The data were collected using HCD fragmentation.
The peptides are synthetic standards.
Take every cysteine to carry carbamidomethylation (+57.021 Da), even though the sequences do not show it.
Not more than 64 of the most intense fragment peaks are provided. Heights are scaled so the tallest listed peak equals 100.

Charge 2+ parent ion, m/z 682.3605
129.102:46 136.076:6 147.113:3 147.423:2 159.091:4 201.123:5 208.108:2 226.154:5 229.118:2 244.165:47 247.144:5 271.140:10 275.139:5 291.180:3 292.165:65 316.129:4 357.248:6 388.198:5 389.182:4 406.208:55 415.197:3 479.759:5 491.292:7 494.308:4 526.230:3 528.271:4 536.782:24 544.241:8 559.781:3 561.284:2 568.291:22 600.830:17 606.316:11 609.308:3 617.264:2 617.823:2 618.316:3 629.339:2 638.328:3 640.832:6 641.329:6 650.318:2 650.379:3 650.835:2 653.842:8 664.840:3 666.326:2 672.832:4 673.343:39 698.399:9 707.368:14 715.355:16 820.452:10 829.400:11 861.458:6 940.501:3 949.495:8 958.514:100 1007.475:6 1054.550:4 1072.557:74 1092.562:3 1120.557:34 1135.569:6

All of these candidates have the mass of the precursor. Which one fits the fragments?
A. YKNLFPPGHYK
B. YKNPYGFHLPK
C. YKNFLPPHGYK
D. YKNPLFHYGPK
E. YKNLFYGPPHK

Best fit: B

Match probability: 0.99
What each peak is:
y1	147.113
y2	244.165
y3	357.248
y4	494.308
y6	698.399
y7	861.458
y8	958.514
y8++	479.759
y9	1072.557
y9++	536.782
y10++	600.830
b2	292.165
b3	406.208
b5	666.326
b8	1007.475
b9	1120.557
b10++	609.308
y1-H2O	129.102
y2-H2O	226.154
y9-NH3++	528.271
b2-NH3	275.139
b3-H2O	388.198
b3-NH3	389.182
a5	638.328
a9	1092.562
internal PYGFHL	715.355
imm. Y	136.076